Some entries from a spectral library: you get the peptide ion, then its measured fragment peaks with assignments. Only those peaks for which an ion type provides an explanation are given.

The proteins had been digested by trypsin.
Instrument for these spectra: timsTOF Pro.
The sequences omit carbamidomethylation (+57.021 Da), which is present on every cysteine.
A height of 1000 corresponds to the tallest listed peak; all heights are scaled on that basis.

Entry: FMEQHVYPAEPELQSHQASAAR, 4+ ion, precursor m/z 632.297
- 365.190=271 internal QHV
- 370.690=188 y7++
- 404.225=311 y4+
- 405.208=154 y8-H2O++
- 414.200=200 y8++
- 432.217=845 y12+++
- 475.256=759 y5+
- 478.238=182 y9++
- 494.231=217 internal EQHV
- 518.197=157 b4-H2O+
- 525.774=170 y10-H2O++
- 534.775=306 y10++
- 603.312=707 y6+
- 638.820=249 y12-H2O++
- 645.280=157 a5+
- 647.825=485 y12++
- 655.262=178 b5-H2O+
- 664.313=201 y18+++
- 673.270=513 b5+
- 703.342=308 y13-H2O++
- 740.372=224 y7+
- 772.340=428 b6+
- 796.385=357 y15++
- 796.889=406 y15++ isotope
- 827.407=1000 y8+
- 877.905=181 y16++
- 935.413=291 b7+
- 955.465=613 y9+
- 1032.438=282 b8+
ID confidence: high

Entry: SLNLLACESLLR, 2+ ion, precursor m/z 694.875
- 271.174=19 y2-NH3+
- 315.161=107 b3+
- 377.109=25 internal CES
- 400.249=65 a4+
- 401.282=38 y3+
- 410.229=41 b4-H2O+
- 411.220=47 b4-NH3+
- 428.245=224 b4+
- 488.310=120 y4+
- 513.335=31 a5+
- 541.328=83 b5+
- 612.362=40 b6+
- 617.353=179 y5+
- 686.361=19 precursor-NH3++
- 755.364=20 b7-NH3+
- 777.381=418 y6+
- 848.420=1000 y7+
- 961.504=489 y8+
- 1074.582=129 y9+
- 1188.626=37 y10+
ID confidence: high